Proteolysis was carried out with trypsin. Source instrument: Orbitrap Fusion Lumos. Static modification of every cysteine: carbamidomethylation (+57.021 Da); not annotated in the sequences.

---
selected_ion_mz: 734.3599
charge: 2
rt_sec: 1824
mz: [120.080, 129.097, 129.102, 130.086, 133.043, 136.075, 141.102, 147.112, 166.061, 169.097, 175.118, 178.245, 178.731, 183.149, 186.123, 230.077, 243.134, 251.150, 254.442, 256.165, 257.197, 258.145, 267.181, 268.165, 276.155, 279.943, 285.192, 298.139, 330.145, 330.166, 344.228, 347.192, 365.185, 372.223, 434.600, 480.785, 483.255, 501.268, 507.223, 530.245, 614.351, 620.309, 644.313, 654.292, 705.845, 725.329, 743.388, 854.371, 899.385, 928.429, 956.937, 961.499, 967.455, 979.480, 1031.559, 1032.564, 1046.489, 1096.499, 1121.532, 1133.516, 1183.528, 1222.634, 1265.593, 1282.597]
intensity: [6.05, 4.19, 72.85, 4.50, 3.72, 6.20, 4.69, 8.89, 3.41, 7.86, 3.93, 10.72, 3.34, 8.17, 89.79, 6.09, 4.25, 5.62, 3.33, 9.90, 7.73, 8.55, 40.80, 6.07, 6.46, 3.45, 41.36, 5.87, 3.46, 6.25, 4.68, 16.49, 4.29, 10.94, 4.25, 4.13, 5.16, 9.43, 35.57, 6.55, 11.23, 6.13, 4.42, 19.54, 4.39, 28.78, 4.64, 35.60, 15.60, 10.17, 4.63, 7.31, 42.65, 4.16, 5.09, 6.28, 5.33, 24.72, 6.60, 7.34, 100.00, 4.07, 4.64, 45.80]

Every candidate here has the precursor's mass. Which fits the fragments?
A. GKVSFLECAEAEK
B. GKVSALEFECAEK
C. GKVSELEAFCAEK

C
Count the b and y ions that match: 11 for A, 13 for B and 20 for C.

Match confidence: firm, 99%
Fragment annotation:
- 120.08: imm. F
- 129.10: y(1)-H2O
- 130.09: y(1)-NH3
- 133.04: imm. C(cam)
- 147.11: y(1)
- 169.10: b(2)-NH3
- 186.12: b(2)
- 243.13: internal EL
- 257.20: a(3)
- 258.15: y(2)-H2O
- 267.18: b(3)-H2O
- 268.17: b(3)-NH3
- 276.16: y(2)
- 285.19: b(3)
- 330.17: y(3)-NH3
- 344.23: a(4)
- 347.19: y(3)
- 372.22: b(4)
- 483.26: b(5)-H2O
- 501.27: b(5)
- 507.22: y(4)
- 614.35: b(6)
- 654.29: y(5)
- 705.85: y(12)^2
- 725.33: y(6)
- 743.39: b(7)
- 854.37: y(7)
- 961.50: b(9)
- 967.46: y(8)
- 1096.50: y(9)
- 1121.53: b(10)
- 1183.53: y(10)
- 1282.60: y(11)